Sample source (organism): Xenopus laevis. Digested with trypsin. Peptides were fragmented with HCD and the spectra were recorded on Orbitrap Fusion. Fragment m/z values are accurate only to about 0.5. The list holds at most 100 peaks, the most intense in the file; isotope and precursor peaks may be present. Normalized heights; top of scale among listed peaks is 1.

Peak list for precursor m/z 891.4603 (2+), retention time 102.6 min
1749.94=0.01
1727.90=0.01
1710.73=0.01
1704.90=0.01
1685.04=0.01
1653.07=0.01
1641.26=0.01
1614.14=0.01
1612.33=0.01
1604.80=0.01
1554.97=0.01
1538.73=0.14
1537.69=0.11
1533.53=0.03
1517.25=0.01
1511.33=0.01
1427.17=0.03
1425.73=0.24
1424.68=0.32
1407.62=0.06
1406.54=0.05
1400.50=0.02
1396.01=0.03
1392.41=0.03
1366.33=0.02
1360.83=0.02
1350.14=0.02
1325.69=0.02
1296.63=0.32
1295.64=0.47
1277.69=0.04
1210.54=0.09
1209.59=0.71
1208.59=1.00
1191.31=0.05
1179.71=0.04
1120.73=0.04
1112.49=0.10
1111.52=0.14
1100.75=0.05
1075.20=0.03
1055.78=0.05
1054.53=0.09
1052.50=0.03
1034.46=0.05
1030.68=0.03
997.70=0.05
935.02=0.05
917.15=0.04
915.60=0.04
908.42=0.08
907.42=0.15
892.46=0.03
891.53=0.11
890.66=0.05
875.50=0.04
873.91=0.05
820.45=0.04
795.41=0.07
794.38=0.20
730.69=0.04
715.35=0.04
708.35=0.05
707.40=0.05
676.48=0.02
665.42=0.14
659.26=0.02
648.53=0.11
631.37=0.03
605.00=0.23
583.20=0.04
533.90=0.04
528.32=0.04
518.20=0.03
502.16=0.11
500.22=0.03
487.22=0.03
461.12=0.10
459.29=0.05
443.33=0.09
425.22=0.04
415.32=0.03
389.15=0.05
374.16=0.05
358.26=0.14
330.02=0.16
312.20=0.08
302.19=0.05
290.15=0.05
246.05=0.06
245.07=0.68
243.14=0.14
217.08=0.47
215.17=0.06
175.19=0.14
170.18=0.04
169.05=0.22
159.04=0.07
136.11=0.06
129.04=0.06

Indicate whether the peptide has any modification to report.
The answer is no.

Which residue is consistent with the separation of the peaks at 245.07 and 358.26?
A residue mass of 113.08, that of leucine or isoleucine (L/I), matches the observed gap of 113.19.

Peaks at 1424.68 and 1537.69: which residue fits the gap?
That is a gap of 113.01, so it matches leucine or isoleucine (L/I) (residue mass 113.08).

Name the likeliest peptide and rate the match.
  LMIESPGFIEYIVDR - 0.99

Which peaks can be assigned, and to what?
y10 (1208.59), y10 13C (1209.59), b2 (245.07), a2 (217.08), y11 (1295.64), y11 13C (1296.63), y12 (1424.68), y12 13C (1425.73), y10++ (605.00), y6 (794.38), y7 (907.42), y1 (175.19), y5 (665.42), y9 (1111.52), b3 (358.26), y13 (1537.69), y11++ (648.53), y4 (502.16), y9 13C (1112.49), y8 (1054.53), y7 13C (908.42), y6 13C (795.41), immonium Y (136.11), y12-NH3 (1407.62), y2 (290.15), a4 (459.29), y3 (389.15), b8 (875.50), y11-H2O (1277.69), b4 (487.22)

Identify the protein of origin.
26S proteasome non-ATPase regulatory subunit 5 (XELAEV_18038342mg, A0A974C5H0), residues 431 to 445 (shared; other genes: 1).

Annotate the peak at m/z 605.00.
What appears at m/z 605.00 is y10++, namely the last 10 residues (PGFIEYIVDR), charge 2+.

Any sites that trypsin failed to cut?
No missed cleavages.

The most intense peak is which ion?
You are looking at y10 at m/z 1208.59, which corresponds to the last 10 residues (PGFIEYIVDR), charge 1+.